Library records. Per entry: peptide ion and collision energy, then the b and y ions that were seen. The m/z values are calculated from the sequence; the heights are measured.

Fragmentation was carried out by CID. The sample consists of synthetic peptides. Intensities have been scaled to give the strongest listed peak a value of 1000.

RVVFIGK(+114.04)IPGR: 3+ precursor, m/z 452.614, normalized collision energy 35
moz:165.100; I:20; label:y3++
moz:175.119; I:50; label:y1+
moz:221.642; I:20; label:y4++
moz:232.140; I:30; label:y2+
moz:256.177; I:20; label:b2+
moz:329.193; I:1000; label:y3+
moz:342.711; I:150; label:y5++
moz:355.245; I:140; label:b3+
moz:371.222; I:250; label:y6++
moz:427.764; I:80; label:y7++
moz:442.277; I:390; label:y4+
moz:457.782; I:20; label:b7++
moz:501.298; I:120; label:y8++
moz:502.314; I:330; label:b4+
moz:514.324; I:120; label:b8++
moz:562.851; I:30; label:b9++
moz:591.361; I:20; label:b10++
moz:600.367; I:10; label:y10++
moz:615.398; I:600; label:b5+
moz:672.419; I:140; label:b6+
moz:684.415; I:30; label:y5+
moz:741.437; I:120; label:y6+
moz:914.557; I:20; label:b7+

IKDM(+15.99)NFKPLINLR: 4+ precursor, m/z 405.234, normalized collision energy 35
moz:175.119; I:150; label:y1+
moz:201.627; I:40; label:y3++
moz:242.186; I:20; label:b2+
moz:258.169; I:30; label:y4++
moz:288.203; I:180; label:y2+
moz:363.237; I:20; label:y6++
moz:368.535; I:80; label:b9+++
moz:383.184; I:30; label:b6++
moz:402.246; I:20; label:y3+
moz:427.285; I:60; label:y7++
moz:444.244; I:60; label:b11+++
moz:459.583; I:60; label:y11+++
moz:481.939; I:20; label:b12+++
moz:495.758; I:10; label:b8++
moz:500.819; I:30; label:y8++
moz:502.282; I:310; label:y12+++
moz:504.249; I:20; label:b4+
moz:515.330; I:40; label:y4+
moz:552.299; I:1000; label:b9++
moz:557.840; I:20; label:y9++
moz:608.842; I:140; label:b10++
moz:665.863; I:20; label:b11++
moz:765.360; I:40; label:b6+

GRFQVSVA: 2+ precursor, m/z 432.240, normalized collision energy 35
moz:189.123; I:40; label:y2+
moz:276.155; I:60; label:y3+
moz:338.182; I:20; label:b6++
moz:375.224; I:40; label:y4+
moz:387.716; I:1000; label:b7++
moz:489.257; I:30; label:b4+
moz:588.325; I:130; label:b5+
moz:675.357; I:110; label:b6+
moz:774.426; I:60; label:b7+